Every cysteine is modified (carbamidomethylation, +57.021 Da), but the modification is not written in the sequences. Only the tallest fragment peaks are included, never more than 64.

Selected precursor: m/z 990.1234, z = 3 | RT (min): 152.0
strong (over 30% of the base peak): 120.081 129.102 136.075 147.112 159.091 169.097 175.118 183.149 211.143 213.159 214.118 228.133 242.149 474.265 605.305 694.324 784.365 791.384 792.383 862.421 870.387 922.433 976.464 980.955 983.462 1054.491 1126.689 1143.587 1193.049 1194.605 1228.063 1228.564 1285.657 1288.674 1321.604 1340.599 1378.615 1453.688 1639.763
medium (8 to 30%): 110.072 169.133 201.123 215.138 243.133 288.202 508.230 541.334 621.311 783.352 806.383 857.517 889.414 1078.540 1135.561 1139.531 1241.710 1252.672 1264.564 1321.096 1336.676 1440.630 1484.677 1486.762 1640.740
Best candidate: VNNGEAEFFPSHWINSYNAWMGELR [99%]
PTMs: none
Formula: C135H186N36O39S
Calculated monoisotopic mass: 2967.3399 Da
Intensity explained: 47%
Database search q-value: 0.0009
Precursor neutral mass: 2967.348 Da
Residues whose order the peaks leave open: V1-N2, G4-E5, A6-F8, P10-H12, N15-S16, G22-E23
Peaks accounted for: 110.072 [immonium H] | 120.081 [immonium F] | 136.075 [immonium Y] | 159.091 [immonium W] | 175.118 [y1] | 214.118 [b2] | 288.202 [y2] | 474.265 [y4] | 508.230 [int(PSHW)] | 605.305 [y5] | 621.311 [int(PSHWI)] | 791.384 [y6] | 792.383 [y6 isotope] | 862.421 [y7] | 976.464 [y8] | 980.955 [y16++] | 1054.491 [y17++] | 1139.531 [y9] | 1228.063 [y20++] | 1228.564 [y20++ isotope] | 1321.096 [y22++] | 1321.604 [y22++ isotope] | 1340.599 [y11] | 1453.688 [y12] | 1484.677 [prec++] | 1639.763 [y13]
Likely co-fragmented peptide: KIDLAPLVESADFSPAFDALSSSVM[Oxidation]ESK, charge 3, m/z 990.82; its peaks: 147.112 [y1] | 541.334 [b5] | 783.352 [y7] | 870.387 [y8] | 983.462 [y9] | 1252.672 [b12]

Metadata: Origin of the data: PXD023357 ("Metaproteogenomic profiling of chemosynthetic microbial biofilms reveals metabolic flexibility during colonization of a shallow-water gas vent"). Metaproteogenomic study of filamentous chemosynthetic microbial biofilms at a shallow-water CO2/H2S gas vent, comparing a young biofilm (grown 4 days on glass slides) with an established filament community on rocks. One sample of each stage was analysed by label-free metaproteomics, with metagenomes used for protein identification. Recorded for this sample: organism: microbial mat metagenome (Epsilon- and Gammaproteobacteria); material: filamentous microbial biofilm; setting: shallow-water marine gas vent, about 3 m depth; extract: total protein, Laemmli buffer and urea, in-gel trypsin digest; method: label-free nanoLC-MS/MS, C18, Q Exactive HF, data-dependent acquisition. The protease here was trypsin.